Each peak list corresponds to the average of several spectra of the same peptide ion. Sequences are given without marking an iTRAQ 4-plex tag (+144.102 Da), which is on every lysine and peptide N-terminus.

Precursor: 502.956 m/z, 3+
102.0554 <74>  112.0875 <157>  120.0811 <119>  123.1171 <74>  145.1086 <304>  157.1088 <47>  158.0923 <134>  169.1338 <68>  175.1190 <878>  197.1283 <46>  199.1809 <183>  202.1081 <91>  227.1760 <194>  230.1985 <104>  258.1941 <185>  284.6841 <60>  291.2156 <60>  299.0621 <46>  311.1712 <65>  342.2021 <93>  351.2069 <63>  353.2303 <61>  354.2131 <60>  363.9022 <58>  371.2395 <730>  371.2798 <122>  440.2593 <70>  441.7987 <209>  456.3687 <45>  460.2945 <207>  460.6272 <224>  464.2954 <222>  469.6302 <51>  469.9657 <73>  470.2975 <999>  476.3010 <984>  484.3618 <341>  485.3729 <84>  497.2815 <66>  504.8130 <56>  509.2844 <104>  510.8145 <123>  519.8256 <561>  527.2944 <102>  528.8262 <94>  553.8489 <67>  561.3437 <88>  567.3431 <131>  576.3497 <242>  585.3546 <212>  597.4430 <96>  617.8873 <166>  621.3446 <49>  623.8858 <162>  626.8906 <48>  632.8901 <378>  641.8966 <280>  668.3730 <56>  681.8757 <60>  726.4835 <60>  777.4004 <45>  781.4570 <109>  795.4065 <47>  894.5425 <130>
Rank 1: LLLLERSS(+79.97)PVR 80% or LLLLERS(+79.97)SPVR 15%
Same sequence; the site is what is uncertain.
Protein match: RNA-binding protein 15 (Rbm15, Q0VBL3) | Taxon: Mus musculus
Labelled peaks, assuming the first: 102.0554 [E immonium]; 112.0875 [R-NH3 immonium]; 145.1086 [whole tag]; 157.1088 [y1-H2O]; 158.0923 [y1-NH3]; 169.1338 [int PV-CO]; 175.1190 [y1]; 197.1283 [int PV]; 199.1809 [int LL-CO]; 227.1760 [int LL]; 230.1985 [a1]; 258.1941 [b1]; 342.2021 [y6-H3PO4^2+]; 353.2303 [y3-H2O]; 354.2131 [y3-NH3]; 371.2395 [y3]; 371.2798 [b2]; 440.2593 [y4-H3PO4]; 441.7987 [b6^2+]; 456.3687 [a3]; 470.2975 [p-H3PO4^3+]; 484.3618 [b3]; 485.3729 [b3 iso1]; 497.2815 [p-NH3^3+]; 519.8256 [b8-H3PO4^2+]; 527.2944 [y5-H3PO4]; 576.3497 [y10-H3PO4^2+]; 597.4430 [b4]; 617.8873 [b10-H3PO4^2+]; 726.4835 [b5]

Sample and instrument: The sample was taken from Mus musculus. The fragmentation method was HCD.